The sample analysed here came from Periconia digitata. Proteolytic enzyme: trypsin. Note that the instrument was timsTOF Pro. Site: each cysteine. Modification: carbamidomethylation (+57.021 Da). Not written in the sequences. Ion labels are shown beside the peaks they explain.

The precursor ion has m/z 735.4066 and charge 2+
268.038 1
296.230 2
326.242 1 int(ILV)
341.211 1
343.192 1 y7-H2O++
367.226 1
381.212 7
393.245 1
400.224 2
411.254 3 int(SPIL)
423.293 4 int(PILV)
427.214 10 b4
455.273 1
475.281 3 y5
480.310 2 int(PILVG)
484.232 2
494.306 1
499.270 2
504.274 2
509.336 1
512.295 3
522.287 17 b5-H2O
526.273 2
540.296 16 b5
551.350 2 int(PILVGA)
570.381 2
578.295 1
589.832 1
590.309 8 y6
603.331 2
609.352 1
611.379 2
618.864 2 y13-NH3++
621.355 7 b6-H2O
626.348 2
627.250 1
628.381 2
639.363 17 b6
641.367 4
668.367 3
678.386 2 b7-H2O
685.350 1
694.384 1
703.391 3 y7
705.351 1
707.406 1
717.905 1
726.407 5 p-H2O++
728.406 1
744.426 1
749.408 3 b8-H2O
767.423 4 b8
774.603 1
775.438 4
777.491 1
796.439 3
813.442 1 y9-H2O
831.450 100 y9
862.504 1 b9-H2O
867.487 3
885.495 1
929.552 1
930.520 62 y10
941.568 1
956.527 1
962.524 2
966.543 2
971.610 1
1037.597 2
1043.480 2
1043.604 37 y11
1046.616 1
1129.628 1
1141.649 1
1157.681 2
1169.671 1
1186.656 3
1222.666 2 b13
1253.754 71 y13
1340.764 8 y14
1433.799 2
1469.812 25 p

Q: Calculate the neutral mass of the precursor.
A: 1468.799 Da, where the mass equals 2 times (m/z − 1.00728).

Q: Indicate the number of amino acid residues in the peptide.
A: Residue count: 15.

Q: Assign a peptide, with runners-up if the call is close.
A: ESPILVGAIDGIGTK (confidence 0.99)

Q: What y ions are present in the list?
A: y5, y6, y7, y9, y10, y11, y13 and y14.

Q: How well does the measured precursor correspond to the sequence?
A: Calculated m/z: 735.4141; error: -10.2 ppm.